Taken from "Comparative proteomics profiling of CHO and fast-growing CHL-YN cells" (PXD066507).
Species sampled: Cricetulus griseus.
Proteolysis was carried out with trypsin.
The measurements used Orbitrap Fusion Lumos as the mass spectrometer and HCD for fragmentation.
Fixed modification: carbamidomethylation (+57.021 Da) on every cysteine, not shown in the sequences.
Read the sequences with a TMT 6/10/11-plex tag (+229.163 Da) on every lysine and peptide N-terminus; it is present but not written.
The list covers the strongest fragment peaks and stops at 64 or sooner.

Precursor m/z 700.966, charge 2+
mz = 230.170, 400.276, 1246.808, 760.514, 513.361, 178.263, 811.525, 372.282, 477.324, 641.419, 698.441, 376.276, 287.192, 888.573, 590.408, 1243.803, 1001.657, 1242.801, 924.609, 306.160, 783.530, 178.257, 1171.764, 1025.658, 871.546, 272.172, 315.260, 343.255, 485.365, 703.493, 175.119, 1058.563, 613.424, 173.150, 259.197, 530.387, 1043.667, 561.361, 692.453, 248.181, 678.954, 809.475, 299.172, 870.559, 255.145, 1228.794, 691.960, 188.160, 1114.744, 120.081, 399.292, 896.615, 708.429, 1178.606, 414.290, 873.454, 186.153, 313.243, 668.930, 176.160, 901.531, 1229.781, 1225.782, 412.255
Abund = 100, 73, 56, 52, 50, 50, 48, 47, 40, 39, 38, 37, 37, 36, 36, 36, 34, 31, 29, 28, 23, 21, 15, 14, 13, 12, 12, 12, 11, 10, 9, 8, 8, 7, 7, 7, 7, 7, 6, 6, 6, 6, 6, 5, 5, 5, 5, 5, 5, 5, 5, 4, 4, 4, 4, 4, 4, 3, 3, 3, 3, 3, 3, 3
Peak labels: 376.276: y1+ +K; 477.324: y2+ +T; 590.408: y3+ +L; 703.493: y4+ +L; 760.514: y5+ +G; 888.573: y6+ +Q; 1001.657: y7+ +I; 1114.744: y8+ +I; 287.192: b1+ +G; 400.276: b2+ +I; 513.361: b3+ +I; 641.419: b4+ +Q; 698.441: b5+ +G; 811.525: b6+ +L; 924.609: b7+ +L; 1025.658: b8+ +T; 870.559: y6-H2O+; 871.546: y6-NH3+; 259.197: a1+; 372.282: a2+; 485.365: a3+; 613.424: a4+; 783.530: a6+; 896.615: a7+; 691.960: p-H2O++; 692.453: p-NH3++; 299.172: int(IQG); 412.255: int(IIQG); 230.170: intact tag
Likeliest peptide: GIIQGLLTK
Match confidence: 99%
Modified residues: only the fixed ones; Monoisotopic mass: 1399.9168 Da; Precursor neutral mass: 1399.917 Da